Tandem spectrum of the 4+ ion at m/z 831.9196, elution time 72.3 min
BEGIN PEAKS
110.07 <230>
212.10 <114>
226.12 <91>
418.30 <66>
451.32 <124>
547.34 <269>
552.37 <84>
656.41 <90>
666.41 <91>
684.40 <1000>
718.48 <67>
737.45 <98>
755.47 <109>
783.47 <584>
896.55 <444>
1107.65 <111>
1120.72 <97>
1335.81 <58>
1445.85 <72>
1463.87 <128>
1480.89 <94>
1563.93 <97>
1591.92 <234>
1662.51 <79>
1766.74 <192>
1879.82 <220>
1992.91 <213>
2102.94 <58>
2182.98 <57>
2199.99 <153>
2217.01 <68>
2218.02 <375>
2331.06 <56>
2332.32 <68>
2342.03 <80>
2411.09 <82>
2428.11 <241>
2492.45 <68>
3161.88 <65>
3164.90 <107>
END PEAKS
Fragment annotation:
- 451.32: y1
- 552.37: y2
- 666.41: y3
- 737.45: y4
- 1766.74: y12
- 1879.82: y13
- 1992.91: y14
- 2218.02: y16
- 418.30: b1
- 547.34: b2
- 684.40: b3
- 783.47: b4
- 896.55: b5
- 1107.65: b7
- 1445.85: b10
- 2102.94: y15-H2O
- 2199.99: y16-H2O
- 2411.09: y18-H2O
- 656.41: a3
- 755.47: a4
- 212.10: internal-PN
- 226.12: internal-PQ
- 110.07: immonium H
Call: [TMTpro]-LEHVLPNPQLLC[Carbamidomethyl]C[Carbamidomethyl]DNTQNDANTK[TMTpro] + a sodium ion in place of a proton (+21.982 Da) (site open)
Probability: 90%
Precursor neutral mass: 3323.649 Da

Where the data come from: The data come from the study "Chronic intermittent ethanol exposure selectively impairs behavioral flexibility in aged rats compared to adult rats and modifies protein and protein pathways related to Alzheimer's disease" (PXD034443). Species sampled: Rattus norvegicus. Sample details: material: hippocampus; time: aged (70 weeks old at start); tmt mix: ethanol gavage and water gavage rats; fraction: 6. Protease: trypsin. Recorded on Q Exactive HF.